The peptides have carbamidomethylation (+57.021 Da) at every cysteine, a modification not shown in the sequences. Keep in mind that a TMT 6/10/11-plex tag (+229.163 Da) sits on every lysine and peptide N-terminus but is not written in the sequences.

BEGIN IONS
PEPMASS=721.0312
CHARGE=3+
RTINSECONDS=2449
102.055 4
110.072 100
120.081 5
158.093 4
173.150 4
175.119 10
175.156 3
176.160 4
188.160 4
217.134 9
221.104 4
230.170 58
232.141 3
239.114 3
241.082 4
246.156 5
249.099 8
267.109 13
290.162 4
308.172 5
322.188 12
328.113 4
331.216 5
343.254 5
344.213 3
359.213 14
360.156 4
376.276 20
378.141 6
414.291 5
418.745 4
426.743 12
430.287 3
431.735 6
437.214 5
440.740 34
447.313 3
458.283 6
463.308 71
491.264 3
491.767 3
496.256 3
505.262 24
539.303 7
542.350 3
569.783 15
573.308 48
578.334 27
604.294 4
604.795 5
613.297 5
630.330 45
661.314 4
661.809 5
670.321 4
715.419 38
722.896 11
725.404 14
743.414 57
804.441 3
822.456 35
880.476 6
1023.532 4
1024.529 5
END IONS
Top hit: EVN[Deamidated]GIHEESNPFDSK (firm, 99%)
Formula: C88[13C]8H147N21[15N]2O33 | Calculated mass: 2160.0741 Da | Error: -1.1 ppm | Backbone bonds with an ion: 14 of 14 | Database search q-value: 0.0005 | Protein: LIM domain only 7 (Lmo7, A0AAQ4VMW3) | Protein positions: 1163-1177 | Protein's organism: Mus musculus | Order not fixed by the main ion series: none
Marked peaks:
y1	376.276
y2	463.308
y3	578.334
y4	725.404
y5	822.456
y7	1023.532
b1	359.213
b2	458.283
b3	573.308
b4	630.330
b5	743.414
b6	880.476
b6 2+	440.740
b7 2+	505.262
b8 2+	569.783
b9 2+	613.297
b10 2+	670.321
y5-H2O	804.441
b6-H2O 2+	431.735
b7-H2O 2+	496.256
b9-H2O 2+	604.294
b10-H2O 2+	661.314
b10-NH3 2+	661.809
a1	331.216
a2	430.287
a5	715.419
int(HE-CO)	239.114
int(HE-H2O)	249.099
int(HE)	267.109
int(GIH)	308.172
int(PFD)	360.156
int(GIHE)	437.214
immonium E	102.055
immonium H	110.072
immonium F	120.081
whole tag	230.170
b9-H2O 2+ M+1	604.795
y7 M+1	1024.529

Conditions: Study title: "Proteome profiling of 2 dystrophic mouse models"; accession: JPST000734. The sample was taken from Mus musculus. Conditions of this sample: strain: C57BL/6 background; material: tibialis anterior muscle; health: mixed: healthy and Duchenne muscular dystrophy models; time: 16 weeks of age; multiplexed genotypes: wild type, mdx, mdx52 (3 mice each); fraction: IEF fraction 23. Proteolysis: trypsin. Spectra from Q Exactive, fragmentation method HCD.